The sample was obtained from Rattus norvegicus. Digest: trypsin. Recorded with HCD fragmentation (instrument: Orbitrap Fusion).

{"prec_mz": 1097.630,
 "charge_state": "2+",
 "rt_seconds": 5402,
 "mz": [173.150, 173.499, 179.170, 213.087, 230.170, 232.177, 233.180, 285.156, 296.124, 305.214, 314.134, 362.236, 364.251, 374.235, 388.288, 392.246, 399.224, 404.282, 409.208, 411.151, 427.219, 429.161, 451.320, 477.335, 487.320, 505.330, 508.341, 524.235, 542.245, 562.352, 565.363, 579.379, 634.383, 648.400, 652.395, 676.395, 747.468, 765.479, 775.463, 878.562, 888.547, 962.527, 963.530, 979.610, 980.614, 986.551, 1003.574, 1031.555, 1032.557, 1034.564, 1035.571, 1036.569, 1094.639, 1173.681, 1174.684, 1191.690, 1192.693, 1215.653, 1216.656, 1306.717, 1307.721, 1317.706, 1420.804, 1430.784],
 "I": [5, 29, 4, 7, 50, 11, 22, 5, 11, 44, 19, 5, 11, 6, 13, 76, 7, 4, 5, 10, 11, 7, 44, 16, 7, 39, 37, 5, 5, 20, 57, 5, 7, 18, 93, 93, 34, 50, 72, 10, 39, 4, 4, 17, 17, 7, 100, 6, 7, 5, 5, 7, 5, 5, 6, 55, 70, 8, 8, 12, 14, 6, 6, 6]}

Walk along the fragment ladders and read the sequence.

Precursor at m/z 1097.630 and 2+, hence neutral mass 2193.245 Da.

We read the y series from the C-terminus, starting from water plus a proton (19.018):
y1 451.320: +432.302 = K(+304.21)
y2 508.341: +57.021 = G
y3 565.363: +57.022 = G
y4 652.395: +87.032 = S
y5 765.479: +113.084 = L/I
y6 878.562: +113.083 = L/I
y7 979.610: +101.048 = T
y8 1094.639: +115.029 = D
y9 1191.690: +97.051 = P
y10 1306.717: +115.027 = D
Last y -> MH+ (whole peptide): 887.54 = a gap, not read here

Reading from the N-terminal end, the b series starts at a proton (1.007):
b1 392.246: +391.239 = S with the terminal +304.21
b2 505.330: +113.084 = L/I
b3 562.352: +57.022 = G
b4 676.395: +114.043 = N
b5 775.463: +99.068 = V
b6 888.547: +113.084 = L/I
b7 1003.574: +115.027 = D
b9 1215.653: +212.079 = tentatively D + P, order unknown

The peptide that matches is [+304.2071]-SLGNVIDPDTIISGGK[+304.2071], with a calculated mass of 2193.250 Da. These steps cannot tell L from I.

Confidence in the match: 99%
Marked peaks: y1 (451.320), y2 (508.341), y3 (565.363), y4 (652.395), y5 (765.479), y6 (878.562), y7 (979.610), y8 (1094.639), y9 (1191.690), y10 (1306.717), b1 (392.246), b2 (505.330), b3 (562.352), b4 (676.395), b5 (775.463), b6 (888.547), b7 (1003.574), b9 (1215.653), y4-18 (634.383), y5-18 (747.468), y9-18 (1173.681), b2-18 (487.320), b7-17 (986.551), a1 (364.251), a2 (477.335), a4 (648.400), int DP (213.087), int LGN (285.156), int PDT-18 (296.124), int PDT (314.134), int PDTI (427.219), int DPDT (429.161), intact tag (305.214), y7 isotope (980.614), y9-18 isotope (1174.684), y9 isotope (1192.693), b9 isotope (1216.656), y10 isotope (1307.721)